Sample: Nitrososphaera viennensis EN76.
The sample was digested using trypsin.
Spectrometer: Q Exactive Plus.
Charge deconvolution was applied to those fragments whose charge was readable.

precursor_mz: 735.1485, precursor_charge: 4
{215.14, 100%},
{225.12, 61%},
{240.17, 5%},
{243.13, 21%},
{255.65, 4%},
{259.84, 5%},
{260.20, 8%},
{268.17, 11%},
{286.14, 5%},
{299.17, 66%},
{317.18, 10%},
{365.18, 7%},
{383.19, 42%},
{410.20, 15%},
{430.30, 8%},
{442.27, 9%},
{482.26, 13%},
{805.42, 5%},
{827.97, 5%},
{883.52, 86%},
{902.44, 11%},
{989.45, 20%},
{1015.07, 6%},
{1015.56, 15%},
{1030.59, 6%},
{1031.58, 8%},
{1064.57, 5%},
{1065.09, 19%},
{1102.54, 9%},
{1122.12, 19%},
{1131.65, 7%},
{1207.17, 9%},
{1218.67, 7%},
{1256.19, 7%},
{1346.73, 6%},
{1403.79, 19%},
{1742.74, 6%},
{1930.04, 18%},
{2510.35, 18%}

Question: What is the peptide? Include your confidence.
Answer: ELGQPGIDVVFEHIGKSTFPQEVGLLK
P(correct): 99%
Runners-up: n/a

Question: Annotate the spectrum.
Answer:
y2+ 260.20
y4+ 430.30
y8+ 883.52
y8++ 442.27
y9+ 1030.59
y10+ 1131.65
y11+ 1218.67
y13+ 1403.79
y17+ 1930.04
y18++ 1015.07
y20++ 1122.12
y22++ 1207.17
y23+ 2510.35
b2+ 243.13
b2-H2O+ 225.12
b4-H2O+ 410.20
a2+ 215.14
internal-PGI 268.17
internal-GID 286.14
internal-LGQ 299.17
internal-KST 317.18
internal-PGID 383.19
internal-PGIDV 482.26

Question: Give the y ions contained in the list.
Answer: y2, y4, y8, y9, y10, y11, y13, y17, y18, y20, y22 and y23.

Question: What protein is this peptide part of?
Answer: Putative NAD-dependent alcohol dehydrogenase (adh4, A0A060HUC6), residues 237 to 263.